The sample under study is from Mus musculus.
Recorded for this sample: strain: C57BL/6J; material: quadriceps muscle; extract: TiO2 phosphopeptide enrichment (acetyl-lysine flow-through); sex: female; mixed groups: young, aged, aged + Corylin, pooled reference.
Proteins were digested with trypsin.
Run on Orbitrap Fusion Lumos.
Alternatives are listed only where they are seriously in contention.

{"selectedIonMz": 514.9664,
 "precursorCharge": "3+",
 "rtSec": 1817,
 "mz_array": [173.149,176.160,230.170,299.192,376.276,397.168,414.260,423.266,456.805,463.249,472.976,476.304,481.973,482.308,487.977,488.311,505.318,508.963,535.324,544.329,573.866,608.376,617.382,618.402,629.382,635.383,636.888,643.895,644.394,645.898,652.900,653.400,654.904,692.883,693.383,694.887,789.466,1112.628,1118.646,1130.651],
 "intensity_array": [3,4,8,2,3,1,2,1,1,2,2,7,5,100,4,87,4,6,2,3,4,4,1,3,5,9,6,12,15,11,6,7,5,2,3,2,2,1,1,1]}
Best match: [+229.1629]-S[+79.9663]K[+229.1629]GNLEK[+229.1629]
Probability: 99%
Formula: C56[13C]12H119N13[15N]3O21P
Organism: Mus musculus
Order not shown by the fragments: G3-N4
Fragment annotation:
whole tag: 230.170
y1: 376.276
b1: 397.168
b4-98^2: 414.260
b4^2: 463.249
parent-98^3: 482.308
y2: 505.318
parent-18^3: 508.963
b6-98^2: 535.324
y6^2: 573.866
y3: 618.402
y5: 789.466